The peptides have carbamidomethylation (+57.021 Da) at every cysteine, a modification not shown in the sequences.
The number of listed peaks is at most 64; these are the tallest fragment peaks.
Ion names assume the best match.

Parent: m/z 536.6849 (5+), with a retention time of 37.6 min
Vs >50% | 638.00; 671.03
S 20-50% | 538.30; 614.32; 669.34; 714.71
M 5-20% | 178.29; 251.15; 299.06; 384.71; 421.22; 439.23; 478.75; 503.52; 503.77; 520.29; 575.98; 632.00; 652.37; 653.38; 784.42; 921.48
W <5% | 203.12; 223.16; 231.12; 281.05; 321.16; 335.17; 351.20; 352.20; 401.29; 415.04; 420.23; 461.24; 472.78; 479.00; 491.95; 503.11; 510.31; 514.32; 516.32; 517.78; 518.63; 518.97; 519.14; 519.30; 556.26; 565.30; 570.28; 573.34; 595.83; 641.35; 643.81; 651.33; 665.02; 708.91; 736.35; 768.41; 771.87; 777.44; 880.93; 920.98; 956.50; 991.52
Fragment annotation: 401.29 -> y3 +LLR; 516.32 -> y4 +D; 653.38 -> y5 +H; 784.42 -> y6 +M; 921.48 -> y7 +H; 461.24 -> y7^2; 517.78 -> y8^2 +L; 595.83 -> y10^2 +GV; 652.37 -> y11^2 +L; 708.91 -> y12^2 +L; 777.44 -> y13^2 +H; 518.63 -> y13^3; 575.98 -> y15^3 +GD; 920.98 -> y16^2 +D; 614.32 -> y16^3; 956.50 -> y17^2 +A; 638.00 -> y17^3; 671.03 -> y18^3 +V; 714.71 -> y19^3 +M; 251.15 -> b2 +HI; 352.20 -> b3 +T; 439.23 -> b4 +S; 538.30 -> b5 +V; 669.34 -> b6 +M; 335.17 -> b6^2; 768.41 -> b7 +V; 384.71 -> b7^2; 420.23 -> b8^2 +A; 421.22 -> b4-H2O; 520.29 -> b5-H2O; 651.33 -> b6-H2O; 223.16 -> a2; 510.31 -> a5; 641.35 -> a6; 203.12 -> internal VM-CO; 231.12 -> internal VM; 518.97 -> y13^3 M+1; 519.30 -> y13^3 M+2
What it could be:
1) HITSVMVADGDHLLGVLHMHDLLR	0.99
Modified residues: none | Molecular formula: C117H191N35O33S2 | Calculated mass: 2678.3785 Da | Error: +3.6 ppm | Intensity explained: 81% | From protein: Arabinose 5-phosphate isomerase KdsD (kdsD, Q8X9J0) | Residues: 301-324 | Organism: Escherichia coli

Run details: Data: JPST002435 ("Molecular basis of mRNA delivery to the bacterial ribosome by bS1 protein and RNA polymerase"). Sample: Escherichia coli. Conditions of this sample: fraction: peptide SEC fraction 6. Enzyme used for proteolysis: trypsin. Setup: Orbitrap Fusion Lumos, HCD.